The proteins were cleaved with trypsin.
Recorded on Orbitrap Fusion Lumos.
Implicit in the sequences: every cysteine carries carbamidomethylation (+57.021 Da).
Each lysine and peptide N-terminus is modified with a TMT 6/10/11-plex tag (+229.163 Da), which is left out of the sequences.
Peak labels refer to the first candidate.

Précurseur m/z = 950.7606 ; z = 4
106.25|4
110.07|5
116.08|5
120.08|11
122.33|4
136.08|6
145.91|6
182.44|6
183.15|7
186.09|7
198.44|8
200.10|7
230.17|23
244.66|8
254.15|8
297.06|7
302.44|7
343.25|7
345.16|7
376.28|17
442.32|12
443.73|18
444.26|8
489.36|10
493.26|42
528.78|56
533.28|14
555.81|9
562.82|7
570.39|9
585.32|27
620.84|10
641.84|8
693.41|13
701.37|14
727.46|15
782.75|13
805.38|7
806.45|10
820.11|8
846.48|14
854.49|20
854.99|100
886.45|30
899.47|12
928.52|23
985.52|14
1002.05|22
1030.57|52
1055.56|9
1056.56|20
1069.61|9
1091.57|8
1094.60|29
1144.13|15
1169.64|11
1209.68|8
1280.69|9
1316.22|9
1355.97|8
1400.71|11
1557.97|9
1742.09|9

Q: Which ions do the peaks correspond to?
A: y1 at 376.28 | y10(2+) at 693.41 | y12(2+) at 806.45 | y13(2+) at 854.99 | y14(2+) at 928.52 | y15(2+) at 1002.05 | y16(2+) at 1030.57 | y17(2+) at 1094.60 | y18(2+) at 1144.13 | y20(2+) at 1280.69 | b3 at 533.28 | b5 at 701.37 | b7 at 886.45 | b8 at 985.52 | b9 at 1056.56 | b10 at 1169.64 | b12 at 1400.71 | y13-NH3(2+) at 846.48 | int. GQ at 186.09 | int. IAC at 345.16 | imm(F) at 120.08 | intact tag at 230.17

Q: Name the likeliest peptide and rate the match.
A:
1. TSDPAGQVAIACLVQGFFPPEPVRVTWSPSK	confident

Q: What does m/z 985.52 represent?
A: The peak at m/z 985.52 belongs to b8, i.e. the first 8 residues (TSDPAGQV), charge 1+.

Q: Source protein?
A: IgA constant region (A0A291NGR8), residues 56 to 86 (shared; other genes: 9).

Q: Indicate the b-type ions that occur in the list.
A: b3, b5, b7, b8, b9, b10 and b12.

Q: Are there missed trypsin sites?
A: The number of missed sites is 1: after R24.